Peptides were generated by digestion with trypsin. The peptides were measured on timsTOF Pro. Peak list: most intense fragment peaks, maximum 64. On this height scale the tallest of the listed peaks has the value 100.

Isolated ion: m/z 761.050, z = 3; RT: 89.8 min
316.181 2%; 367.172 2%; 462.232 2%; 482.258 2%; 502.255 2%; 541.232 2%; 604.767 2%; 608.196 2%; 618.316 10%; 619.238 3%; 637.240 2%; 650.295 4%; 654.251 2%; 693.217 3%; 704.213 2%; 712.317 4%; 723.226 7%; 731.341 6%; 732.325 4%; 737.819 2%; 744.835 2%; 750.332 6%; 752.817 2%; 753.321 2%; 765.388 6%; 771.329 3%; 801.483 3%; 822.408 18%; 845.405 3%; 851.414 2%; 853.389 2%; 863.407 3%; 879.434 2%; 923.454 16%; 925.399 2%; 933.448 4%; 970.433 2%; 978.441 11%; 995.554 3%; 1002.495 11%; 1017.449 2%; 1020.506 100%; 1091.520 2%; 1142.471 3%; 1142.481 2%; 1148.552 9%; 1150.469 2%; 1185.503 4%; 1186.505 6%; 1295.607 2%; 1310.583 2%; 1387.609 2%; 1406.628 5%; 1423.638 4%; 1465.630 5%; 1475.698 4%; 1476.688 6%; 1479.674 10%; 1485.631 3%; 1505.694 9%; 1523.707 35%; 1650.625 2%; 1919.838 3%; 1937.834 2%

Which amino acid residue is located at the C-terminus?
That is arginine (R).

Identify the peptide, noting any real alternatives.
TDATM[Oxidation]TILDIGIPTGFTVENR
Probability: 99%

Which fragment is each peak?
[(618.32, "y(5)"), (765.39, "y(6)"), (822.41, "y(7)"), (923.45, "y(8)"), (462.23, "y(8)(2+)"), (1020.51, "y(9)"), (637.24, "b(6)"), (750.33, "b(7)"), (863.41, "b(8)"), (978.44, "b(9)"), (1091.52, "b(10)"), (1148.55, "b(11)"), (1002.50, "y(9)-H2O"), (619.24, "b(6)-H2O"), (732.33, "b(7)-H2O"), (845.41, "b(8)-H2O")]

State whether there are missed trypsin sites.
No.

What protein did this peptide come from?
Complement C3 (LOC113049641, A0A6P6K6U1, Carassius auratus), residues 1378 to 1398; the same sequence is also encoded elsewhere (other genes: 7).

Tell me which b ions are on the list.
b6, b7, b8, b9, b10 and b11.

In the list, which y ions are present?
y5, y6, y7, y8 and y9.